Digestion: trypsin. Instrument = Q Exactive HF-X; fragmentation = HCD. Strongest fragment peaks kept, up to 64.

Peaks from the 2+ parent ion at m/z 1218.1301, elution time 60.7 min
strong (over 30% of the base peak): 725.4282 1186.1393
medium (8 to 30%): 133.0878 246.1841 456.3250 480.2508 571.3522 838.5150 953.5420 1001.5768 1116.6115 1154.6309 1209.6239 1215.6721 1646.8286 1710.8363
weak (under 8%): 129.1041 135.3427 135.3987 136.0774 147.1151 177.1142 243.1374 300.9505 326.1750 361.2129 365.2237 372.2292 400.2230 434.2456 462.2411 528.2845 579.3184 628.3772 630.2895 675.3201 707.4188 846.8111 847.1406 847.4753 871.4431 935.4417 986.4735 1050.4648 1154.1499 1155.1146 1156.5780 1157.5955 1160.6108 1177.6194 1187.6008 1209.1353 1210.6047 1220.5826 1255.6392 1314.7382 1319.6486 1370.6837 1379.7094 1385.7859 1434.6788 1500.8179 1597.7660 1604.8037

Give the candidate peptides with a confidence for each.
DKGVQM[Oxidation]M[Oxidation]LDAVVDYLPGPLDVK [very high]

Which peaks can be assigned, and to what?
147.1151 -> y(1); 246.1841 -> y(2); 361.2129 -> y(3); 571.3522 -> y(5); 628.3772 -> y(6); 725.4282 -> y(7); 838.5150 -> y(8); 1001.5768 -> y(9); 1116.6115 -> y(10); 1215.6721 -> y(11); 1314.7382 -> y(12); 1385.7859 -> y(13); 1500.8179 -> y(14); 1160.6108 -> y(21)++; 400.2230 -> b(4); 528.2845 -> b(5); 675.3201 -> b(6); 935.4417 -> b(8); 1050.4648 -> b(9); 1220.5826 -> b(11); 1319.6486 -> b(12); 1434.6788 -> b(13); 1597.7660 -> b(14); 1710.8363 -> b(15); 129.1041 -> y(1)-H2O; 707.4188 -> y(7)-H2O; 871.4431 -> b(8)-CH4SO; 986.4735 -> b(9)-CH4SO; 1156.5780 -> b(11)-CH4SO; 1370.6837 -> b(13)-CH4SO; 1646.8286 -> b(15)-CH4SO; 372.2292 -> a(4); 1209.1353 -> p-H2O++; 1209.6239 -> p-NH3++; 326.1750 -> int PLD; 365.2237 -> int LPGP; 480.2508 -> int PGPLD; 579.3184 -> int PGPLDV; 136.0774 -> immonium Y